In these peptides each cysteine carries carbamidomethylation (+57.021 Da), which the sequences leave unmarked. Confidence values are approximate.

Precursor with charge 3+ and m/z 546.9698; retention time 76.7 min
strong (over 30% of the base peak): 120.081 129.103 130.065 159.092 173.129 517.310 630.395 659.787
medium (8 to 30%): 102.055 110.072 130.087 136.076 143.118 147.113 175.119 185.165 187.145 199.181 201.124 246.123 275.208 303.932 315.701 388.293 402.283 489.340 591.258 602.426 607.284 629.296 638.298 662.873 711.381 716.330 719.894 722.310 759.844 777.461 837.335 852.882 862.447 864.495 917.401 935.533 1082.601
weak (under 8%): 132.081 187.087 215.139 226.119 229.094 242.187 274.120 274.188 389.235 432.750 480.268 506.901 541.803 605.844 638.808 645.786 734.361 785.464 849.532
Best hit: SLNNKFASFIDKVR
Confidence: 99%
Close rivals: none
Calculated mass: 1637.8889 Da
Precursor mass error: -0.8 ppm
Cleavages seen: 11 of 13
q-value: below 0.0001
Protein match: Keratin, type II cytoskeletal 8 (Krt8, P11679)
Residues: 103-116
Peak assignments:
  120.08 F immonium
  173.13 a(2)
  175.12 y(1)
  201.12 b(2)
  229.09 int NN
  274.19 y(2)
  315.70 y(5)++
  389.24 y(6)++
  402.28 y(3)
  432.75 y(7)++
  480.27 y(12)+++
  517.31 y(4)
  541.80 y(9)++
  630.40 y(5)
  662.87 y(11)++
  711.38 y(12)-NH3++
  719.89 y(12)++
  777.46 y(6)
  862.45 b(8)
  864.50 y(7)
  935.53 y(8)
  1082.60 y(9)

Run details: The biological material was derived from Mus musculus. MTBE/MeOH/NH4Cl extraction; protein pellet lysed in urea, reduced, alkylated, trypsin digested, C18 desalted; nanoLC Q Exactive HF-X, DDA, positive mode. Recorded for this sample: genotype: wild type; health: healthy. Peptides were generated by digestion with trypsin. Spectra were recorded on Q Exactive HF-X using HCD fragmentation.